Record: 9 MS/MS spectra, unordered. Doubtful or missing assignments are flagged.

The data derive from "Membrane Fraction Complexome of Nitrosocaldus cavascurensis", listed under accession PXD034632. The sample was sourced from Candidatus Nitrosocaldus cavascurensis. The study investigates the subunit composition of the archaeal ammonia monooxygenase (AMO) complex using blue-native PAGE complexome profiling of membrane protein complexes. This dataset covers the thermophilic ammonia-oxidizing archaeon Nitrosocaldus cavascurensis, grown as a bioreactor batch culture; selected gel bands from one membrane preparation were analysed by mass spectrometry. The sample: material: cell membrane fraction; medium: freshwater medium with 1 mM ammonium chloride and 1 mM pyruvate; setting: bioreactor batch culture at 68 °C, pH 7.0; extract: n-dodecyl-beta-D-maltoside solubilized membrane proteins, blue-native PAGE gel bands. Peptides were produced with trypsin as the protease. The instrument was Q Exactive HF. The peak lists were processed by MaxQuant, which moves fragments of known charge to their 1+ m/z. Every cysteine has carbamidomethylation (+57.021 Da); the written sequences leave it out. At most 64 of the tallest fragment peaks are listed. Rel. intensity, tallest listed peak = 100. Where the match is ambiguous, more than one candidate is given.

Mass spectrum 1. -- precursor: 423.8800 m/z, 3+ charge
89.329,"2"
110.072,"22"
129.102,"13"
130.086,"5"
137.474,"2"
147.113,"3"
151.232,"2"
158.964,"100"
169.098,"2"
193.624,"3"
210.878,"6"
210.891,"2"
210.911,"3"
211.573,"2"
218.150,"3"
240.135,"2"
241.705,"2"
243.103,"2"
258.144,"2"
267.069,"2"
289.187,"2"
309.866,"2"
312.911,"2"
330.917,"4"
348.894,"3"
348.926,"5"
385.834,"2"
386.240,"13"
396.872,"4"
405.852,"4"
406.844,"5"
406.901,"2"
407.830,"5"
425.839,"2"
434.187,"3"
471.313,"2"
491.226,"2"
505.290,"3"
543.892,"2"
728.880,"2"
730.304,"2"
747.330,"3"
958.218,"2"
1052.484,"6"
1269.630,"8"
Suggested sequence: KEM[Oxidation]DVQHPAAK - 99%
Modified residues: oxidation on M3; Molecular formula: C53H88N16O18S; Theoretical neutral mass: 1268.6183 Da; Error: -0.1 ppm; Intensity explained: 34%; Termini: one end was not made by the enzyme
Fragment annotation: y1 at 147.11, y2 at 218.15, y3 at 289.19, y4 at 386.24, y4(2+) at 193.62, b2 at 258.14, b6 at 747.33, b8(2+) at 491.23, b9 at 1052.48, y1-18 at 129.10, y1-17 at 130.09, b2-18 at 240.14, b6-17 at 730.30, b7-17(2+) at 434.19, parent at 1269.63, Imm-H at 110.07

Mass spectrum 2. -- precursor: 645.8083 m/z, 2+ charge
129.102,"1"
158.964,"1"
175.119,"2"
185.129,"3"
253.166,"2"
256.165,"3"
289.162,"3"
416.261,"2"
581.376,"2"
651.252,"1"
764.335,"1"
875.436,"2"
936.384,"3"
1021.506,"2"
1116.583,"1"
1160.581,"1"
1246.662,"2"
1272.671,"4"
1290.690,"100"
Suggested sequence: LAAVGDISCN[Deamidated]NR - 85%
Modified residues: deamidation on N10; Molecular formula: C51H87N17O20S; Theoretical neutral mass: 1289.6034 Da; Error: -1.0 ppm; Intensity explained: 12%
Fragment annotation: y1 at 175.12, y2 at 289.16, y5 at 651.25, y6 at 764.34, y8 at 936.38, b2 at 185.13, b3 at 256.17

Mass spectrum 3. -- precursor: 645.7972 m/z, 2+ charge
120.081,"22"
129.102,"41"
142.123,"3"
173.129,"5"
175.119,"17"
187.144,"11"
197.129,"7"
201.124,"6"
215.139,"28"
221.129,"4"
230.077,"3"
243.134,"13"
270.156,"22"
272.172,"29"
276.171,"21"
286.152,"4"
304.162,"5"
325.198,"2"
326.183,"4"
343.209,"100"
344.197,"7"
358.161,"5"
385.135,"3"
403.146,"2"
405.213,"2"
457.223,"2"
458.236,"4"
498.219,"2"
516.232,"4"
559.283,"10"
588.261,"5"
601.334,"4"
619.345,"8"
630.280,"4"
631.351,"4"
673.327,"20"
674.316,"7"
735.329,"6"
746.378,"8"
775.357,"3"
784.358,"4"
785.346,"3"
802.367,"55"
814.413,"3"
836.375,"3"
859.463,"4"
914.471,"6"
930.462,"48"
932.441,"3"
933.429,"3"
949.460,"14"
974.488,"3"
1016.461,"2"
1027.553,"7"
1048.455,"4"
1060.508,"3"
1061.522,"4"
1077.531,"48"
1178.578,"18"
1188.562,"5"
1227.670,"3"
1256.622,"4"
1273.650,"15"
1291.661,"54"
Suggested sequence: DNSDLDNTQIR - 60%
Fragment annotation: y1 at 175.12, y5 at 631.35, y6 at 746.38, y7 at 859.46, y8 at 974.49, y9 at 1061.52, b2 at 230.08

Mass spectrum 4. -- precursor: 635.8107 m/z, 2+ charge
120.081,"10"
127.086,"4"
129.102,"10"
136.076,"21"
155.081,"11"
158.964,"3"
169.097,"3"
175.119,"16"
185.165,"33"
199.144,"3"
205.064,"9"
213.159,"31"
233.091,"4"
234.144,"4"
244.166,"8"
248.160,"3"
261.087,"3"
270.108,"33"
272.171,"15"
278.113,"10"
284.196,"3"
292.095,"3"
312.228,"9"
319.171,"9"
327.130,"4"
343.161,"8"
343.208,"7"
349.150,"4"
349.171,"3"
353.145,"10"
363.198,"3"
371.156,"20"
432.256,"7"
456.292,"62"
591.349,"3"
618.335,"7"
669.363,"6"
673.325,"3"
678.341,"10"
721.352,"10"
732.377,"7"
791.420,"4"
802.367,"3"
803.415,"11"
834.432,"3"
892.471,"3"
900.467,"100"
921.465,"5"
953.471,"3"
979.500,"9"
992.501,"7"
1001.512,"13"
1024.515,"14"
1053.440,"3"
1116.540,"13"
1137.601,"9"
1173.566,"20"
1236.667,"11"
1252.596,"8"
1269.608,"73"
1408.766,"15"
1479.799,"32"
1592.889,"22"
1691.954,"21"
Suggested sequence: PGDTPANWIGSR - 99%
Modified residues: none; Molecular formula: C55H83N17O18; Theoretical neutral mass: 1269.6102 Da; Error: -2.6 ppm; Intensity explained: 35%; Termini: one end was not made by the enzyme
Fragment annotation: y1 at 175.12, y3 at 319.17, y4 at 432.26, y5 at 618.34, y6 at 732.38, y7 at 803.42, y8 at 900.47, y9 at 1001.51, y10 at 1116.54, y11 at 1173.57, b2 at 155.08, b3 at 270.11, b4 at 371.16, b4-18 at 353.15, a2 at 127.09, a4 at 343.16

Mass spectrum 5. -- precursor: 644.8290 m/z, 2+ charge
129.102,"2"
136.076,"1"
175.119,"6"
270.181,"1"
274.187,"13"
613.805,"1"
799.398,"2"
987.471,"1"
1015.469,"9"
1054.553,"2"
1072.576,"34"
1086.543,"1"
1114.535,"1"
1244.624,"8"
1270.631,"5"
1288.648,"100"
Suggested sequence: TDKGSLYVEVR, carrying a sodium ion in place of a proton (+21.982 Da) at an undetermined site - 40%
Fragment annotation: y1 at 175.12, y2 at 274.19, b9 at 1015.47, b10 at 1114.54, a9 at 987.47, a10 at 1086.54, parent at 1288.65, Imm-Y at 136.08

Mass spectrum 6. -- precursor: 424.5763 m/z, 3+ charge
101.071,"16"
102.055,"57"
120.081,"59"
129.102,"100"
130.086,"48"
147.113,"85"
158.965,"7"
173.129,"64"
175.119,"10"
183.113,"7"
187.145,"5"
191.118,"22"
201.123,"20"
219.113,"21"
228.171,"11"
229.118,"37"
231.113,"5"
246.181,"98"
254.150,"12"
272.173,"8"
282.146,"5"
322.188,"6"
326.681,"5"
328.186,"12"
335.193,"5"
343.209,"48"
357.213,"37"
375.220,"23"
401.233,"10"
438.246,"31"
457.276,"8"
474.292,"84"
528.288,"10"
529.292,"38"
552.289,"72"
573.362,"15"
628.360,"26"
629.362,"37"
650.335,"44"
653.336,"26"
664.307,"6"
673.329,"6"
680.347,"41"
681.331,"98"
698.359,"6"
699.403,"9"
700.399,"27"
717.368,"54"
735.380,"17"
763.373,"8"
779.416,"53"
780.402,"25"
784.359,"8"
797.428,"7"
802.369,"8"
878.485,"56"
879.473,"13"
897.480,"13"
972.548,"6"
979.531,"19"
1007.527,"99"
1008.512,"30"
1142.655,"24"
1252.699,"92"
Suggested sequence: QGIRNEVVEVK as its M+1 isotope - 99%
Modified residues: none; Molecular formula: C54H95N17O18; Theoretical neutral mass: 1269.7041 Da; Intensity explained: 62%
Fragment annotation: y1 at 147.11, y2 at 246.18, y3 at 375.22, y4 at 474.29, y5 at 573.36, y8 at 972.55, y10 at 1142.66, b6 at 698.36, b7 at 797.43, y1-18 at 129.10, y1-17 at 130.09, y2-18 at 228.17, y3-18 at 357.21, b3-17 at 282.15, b4-17 at 438.25, b5-17 at 552.29, b6-18 at 680.35, b6-17 at 681.33, b7-18 at 779.42, b7-17 at 780.40, b8-18 at 878.49, b8-17 at 879.47, b9-18 at 1007.53, b9-17 at 1008.51, a1 at 101.07, internal EV-28 at 201.12, internal EV at 229.12, internal EVV at 328.19, Imm-E at 102.06

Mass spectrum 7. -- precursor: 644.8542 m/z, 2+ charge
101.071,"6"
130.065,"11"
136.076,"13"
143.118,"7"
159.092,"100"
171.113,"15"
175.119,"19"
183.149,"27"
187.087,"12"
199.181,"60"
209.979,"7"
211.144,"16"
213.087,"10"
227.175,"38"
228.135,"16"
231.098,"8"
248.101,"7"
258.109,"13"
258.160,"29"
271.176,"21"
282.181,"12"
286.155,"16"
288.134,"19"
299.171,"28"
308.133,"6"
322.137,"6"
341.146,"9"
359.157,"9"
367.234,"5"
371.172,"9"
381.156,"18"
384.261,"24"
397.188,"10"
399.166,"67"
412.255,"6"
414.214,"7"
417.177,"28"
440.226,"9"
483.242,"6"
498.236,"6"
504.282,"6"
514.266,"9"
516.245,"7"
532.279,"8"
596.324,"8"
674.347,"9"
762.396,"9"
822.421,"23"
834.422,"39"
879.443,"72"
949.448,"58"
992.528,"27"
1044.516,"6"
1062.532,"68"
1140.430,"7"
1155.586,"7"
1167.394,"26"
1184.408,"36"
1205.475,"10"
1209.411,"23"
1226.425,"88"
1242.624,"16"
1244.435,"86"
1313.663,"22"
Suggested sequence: LIIDGNNFNLR - 85%
Modified residues: none; Molecular formula: C57H93N17O17; Theoretical neutral mass: 1287.6935 Da; Error: +0.2 ppm; Intensity explained: 22%; Termini: one end was not made by the enzyme
Fragment annotation: y1 at 175.12, y7 at 834.42, y8 at 949.45, y9 at 1062.53, b2 at 227.18, y2-17 at 271.18, y9-18 at 1044.52, a2 at 199.18

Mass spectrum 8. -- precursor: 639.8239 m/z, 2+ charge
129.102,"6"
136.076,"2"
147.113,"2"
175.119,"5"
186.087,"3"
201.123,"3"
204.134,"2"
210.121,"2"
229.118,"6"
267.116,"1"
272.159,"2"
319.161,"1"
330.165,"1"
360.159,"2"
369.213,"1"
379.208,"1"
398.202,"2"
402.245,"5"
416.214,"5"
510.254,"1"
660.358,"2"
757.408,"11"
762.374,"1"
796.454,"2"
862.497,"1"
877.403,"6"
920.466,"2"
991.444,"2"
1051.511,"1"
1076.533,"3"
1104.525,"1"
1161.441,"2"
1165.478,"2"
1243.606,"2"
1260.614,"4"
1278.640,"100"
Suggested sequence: GQLAQLEDNIR and a sodium ion in place of a proton (+21.982 Da), position not fixed by the fragments - 40%
Fragment annotation: y1 at 175.12, y3 at 402.25, b2 at 186.09, b7 at 762.37, b8 at 877.40, b9 at 991.44, b10 at 1104.53, y9-17 at 1076.53, parent at 1278.64

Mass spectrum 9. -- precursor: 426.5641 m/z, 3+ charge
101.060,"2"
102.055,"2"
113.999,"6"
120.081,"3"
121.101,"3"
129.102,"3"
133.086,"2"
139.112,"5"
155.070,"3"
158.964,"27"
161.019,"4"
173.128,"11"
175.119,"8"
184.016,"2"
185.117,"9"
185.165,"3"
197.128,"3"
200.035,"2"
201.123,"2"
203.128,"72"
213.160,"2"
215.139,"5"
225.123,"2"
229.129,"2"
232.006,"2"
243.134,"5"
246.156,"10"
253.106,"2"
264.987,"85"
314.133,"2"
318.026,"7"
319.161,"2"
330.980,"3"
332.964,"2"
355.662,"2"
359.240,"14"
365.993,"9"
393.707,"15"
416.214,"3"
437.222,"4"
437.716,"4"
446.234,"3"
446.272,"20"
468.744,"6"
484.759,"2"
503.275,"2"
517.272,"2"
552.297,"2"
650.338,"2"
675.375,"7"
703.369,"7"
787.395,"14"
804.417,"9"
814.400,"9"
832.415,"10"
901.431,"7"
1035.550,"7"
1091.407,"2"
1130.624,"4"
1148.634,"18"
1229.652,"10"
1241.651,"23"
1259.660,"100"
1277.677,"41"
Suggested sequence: EIVLLPESLAR + a calcium ion in place of two protons (+37.947 Da) (site open) - 90%
Fragment annotation: y1 at 175.12, y2 at 246.16, y3 at 359.24, y4 at 446.27, y6(2+) at 355.66, y8(2+) at 468.74, y9 at 1035.55, y10 at 1148.63, b2 at 243.13, b7 at 832.42, y2-17 at 229.13, y10-18 at 1130.62, b2-18 at 225.12, b7-18 at 814.40, b8-18 at 901.43, a1 at 102.06, a2 at 215.14, a7 at 804.42, parent at 1277.68